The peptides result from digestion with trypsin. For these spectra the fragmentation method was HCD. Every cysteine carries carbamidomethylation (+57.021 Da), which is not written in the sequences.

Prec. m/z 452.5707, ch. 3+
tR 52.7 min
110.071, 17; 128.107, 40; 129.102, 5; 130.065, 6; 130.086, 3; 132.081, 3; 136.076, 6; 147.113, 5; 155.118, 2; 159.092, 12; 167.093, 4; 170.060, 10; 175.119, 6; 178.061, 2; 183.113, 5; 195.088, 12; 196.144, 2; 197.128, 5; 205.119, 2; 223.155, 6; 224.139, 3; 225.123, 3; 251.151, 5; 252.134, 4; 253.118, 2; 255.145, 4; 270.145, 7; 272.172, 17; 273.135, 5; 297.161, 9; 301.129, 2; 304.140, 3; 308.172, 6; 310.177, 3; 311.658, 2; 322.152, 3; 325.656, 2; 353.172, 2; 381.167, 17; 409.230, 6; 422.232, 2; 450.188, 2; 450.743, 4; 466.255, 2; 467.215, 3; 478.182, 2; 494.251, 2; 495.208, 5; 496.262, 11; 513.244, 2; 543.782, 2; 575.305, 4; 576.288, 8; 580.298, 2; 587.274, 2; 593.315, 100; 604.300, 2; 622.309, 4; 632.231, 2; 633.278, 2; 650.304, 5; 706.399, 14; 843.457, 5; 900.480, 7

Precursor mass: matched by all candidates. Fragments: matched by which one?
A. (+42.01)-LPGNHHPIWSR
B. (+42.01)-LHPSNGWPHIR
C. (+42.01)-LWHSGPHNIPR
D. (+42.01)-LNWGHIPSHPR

Pick D, (+42.01)-LNWGHIPSHPR. The b and y ion matches total 2 for A, 1 for B, 2 for C and 17 for D.

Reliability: near certain, 99%
Annotation:
| m/z | ion |
|---|---|
| 175.119 | y1 |
| 272.172 | y2 |
| 409.230 | y3 |
| 205.119 | y3^2+ |
| 496.262 | y4 |
| 593.315 | y5 |
| 297.161 | y5^2+ |
| 706.399 | y6 |
| 843.457 | y7 |
| 422.232 | y7^2+ |
| 900.480 | y8 |
| 450.743 | y8^2+ |
| 543.782 | y9^2+ |
| 270.145 | b2 |
| 513.244 | b4 |
| 650.304 | b5 |
| 325.656 | b5^2+ |
| 255.145 | y2-17 |
| 575.305 | y5-18 |
| 576.288 | y5-17 |
| 252.134 | b2-18 |
| 253.118 | b2-17 |
| 633.278 | b5-17 |
| 128.107 | a1 |
| 622.309 | a5 |
| 167.093 | int GH-28 |
| 195.088 | int GH |
| 223.155 | int HI-28 |
| 251.151 | int HI |
| 273.135 | int NW-28 |
| 301.129 | int NW |
| 304.140 | int PSH-18 |
| 308.172 | int GHI |
| 322.152 | int PSH |
| 381.167 | int WGH |
| 494.251 | int WGHI |
| 495.208 | int NWGH |
| 110.071 | imm(H) |
| 159.092 | imm(W) |